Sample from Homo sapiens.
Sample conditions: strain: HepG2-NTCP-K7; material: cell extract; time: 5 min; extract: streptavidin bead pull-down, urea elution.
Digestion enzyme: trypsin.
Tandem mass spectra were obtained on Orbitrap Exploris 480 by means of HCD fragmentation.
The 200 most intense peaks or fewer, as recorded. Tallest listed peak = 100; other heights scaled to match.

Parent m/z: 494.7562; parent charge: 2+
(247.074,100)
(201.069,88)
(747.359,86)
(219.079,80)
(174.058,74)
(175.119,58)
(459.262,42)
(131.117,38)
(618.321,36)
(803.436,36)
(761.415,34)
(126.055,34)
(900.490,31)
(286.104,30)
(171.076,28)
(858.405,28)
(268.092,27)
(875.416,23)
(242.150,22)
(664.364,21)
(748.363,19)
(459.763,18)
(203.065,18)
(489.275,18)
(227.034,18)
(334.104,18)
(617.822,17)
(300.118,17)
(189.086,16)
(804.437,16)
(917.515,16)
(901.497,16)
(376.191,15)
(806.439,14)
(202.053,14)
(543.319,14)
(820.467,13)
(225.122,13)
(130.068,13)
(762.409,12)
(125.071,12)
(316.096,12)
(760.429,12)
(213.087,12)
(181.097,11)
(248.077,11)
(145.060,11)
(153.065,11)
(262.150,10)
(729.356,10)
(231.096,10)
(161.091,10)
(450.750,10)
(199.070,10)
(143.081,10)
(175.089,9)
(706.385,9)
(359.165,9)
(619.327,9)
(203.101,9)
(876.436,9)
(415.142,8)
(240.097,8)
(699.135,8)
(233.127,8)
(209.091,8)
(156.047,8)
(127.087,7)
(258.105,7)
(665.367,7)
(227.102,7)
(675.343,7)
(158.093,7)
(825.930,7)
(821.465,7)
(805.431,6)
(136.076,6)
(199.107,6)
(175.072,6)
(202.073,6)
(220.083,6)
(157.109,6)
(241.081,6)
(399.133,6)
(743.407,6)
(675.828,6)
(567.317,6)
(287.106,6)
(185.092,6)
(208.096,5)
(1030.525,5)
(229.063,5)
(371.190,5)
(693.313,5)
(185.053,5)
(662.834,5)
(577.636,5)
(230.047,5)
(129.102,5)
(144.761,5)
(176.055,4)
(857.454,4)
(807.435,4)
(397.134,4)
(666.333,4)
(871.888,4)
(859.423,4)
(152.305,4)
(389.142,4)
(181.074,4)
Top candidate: IQEELNSR
Assignment confidence: 99%
Mods: none
Formula: C40H69N13O16
Calculated monoisotopic mass: 987.4985 Da
Error: -0.7 ppm
Backbone bonds with an ion: 7 of 7
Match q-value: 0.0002
Neutral mass: 987.498 Da
Fragment matches: y6 at 747.359, y1 at 175.119, y5 at 618.321, y7 at 875.416, b2 at 242.150, y6 isotope at 748.363, y4 at 489.275, y3 at 376.191, b2-NH3 at 225.122, y2 at 262.150, y6-H2O at 729.356, y3-NH3 at 359.165, y5 isotope at 619.327, y1-NH3 at 158.093, y1-H2O at 157.109, b3 at 371.190